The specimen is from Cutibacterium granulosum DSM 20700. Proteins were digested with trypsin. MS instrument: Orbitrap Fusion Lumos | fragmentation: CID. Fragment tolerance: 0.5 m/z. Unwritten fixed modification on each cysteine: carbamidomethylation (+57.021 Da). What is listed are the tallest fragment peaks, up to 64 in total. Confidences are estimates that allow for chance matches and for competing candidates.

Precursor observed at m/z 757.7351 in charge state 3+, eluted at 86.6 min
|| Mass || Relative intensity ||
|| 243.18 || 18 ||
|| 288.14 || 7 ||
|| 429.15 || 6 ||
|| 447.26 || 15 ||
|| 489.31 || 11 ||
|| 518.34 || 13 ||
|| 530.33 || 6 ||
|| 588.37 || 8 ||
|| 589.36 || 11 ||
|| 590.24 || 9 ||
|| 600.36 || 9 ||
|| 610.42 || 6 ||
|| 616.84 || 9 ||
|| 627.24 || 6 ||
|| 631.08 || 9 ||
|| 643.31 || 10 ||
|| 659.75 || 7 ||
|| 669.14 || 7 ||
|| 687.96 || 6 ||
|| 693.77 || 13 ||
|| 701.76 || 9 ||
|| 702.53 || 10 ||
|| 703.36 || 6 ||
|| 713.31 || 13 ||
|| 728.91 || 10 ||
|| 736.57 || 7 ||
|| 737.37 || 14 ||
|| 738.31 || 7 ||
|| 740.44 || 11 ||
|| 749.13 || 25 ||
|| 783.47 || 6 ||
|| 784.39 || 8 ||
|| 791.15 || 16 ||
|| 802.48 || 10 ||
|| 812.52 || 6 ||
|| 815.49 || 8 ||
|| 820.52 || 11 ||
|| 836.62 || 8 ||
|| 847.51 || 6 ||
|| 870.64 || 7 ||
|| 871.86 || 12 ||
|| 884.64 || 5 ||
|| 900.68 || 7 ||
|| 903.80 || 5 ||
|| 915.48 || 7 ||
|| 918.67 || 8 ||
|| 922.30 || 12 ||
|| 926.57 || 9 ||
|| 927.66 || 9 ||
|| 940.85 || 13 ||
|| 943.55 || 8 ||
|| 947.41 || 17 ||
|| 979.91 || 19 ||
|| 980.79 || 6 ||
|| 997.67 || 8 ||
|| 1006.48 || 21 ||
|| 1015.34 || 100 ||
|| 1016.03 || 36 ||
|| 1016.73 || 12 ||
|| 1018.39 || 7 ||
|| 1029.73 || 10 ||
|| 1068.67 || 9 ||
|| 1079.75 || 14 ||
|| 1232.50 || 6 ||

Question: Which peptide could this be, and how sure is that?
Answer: LEADTLILAVGQEADTSFLHK (confidence 99%)

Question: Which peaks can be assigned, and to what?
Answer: 1015.34 y19²⁺ | 979.91 y18²⁺ | 243.18 b2 | 1079.75 y20²⁺ | 713.31 b14²⁺ | 871.86 y16²⁺ | 922.30 y17²⁺ | 643.31 b6 | 616.84 y11²⁺ | 701.76 y13²⁺ | 918.67 y8 | 588.37 y10²⁺ | 530.33 b5 | 429.15 b4 | 847.51 y7 | 1232.50 y11

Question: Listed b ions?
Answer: b2, b4, b5, b6 and b14.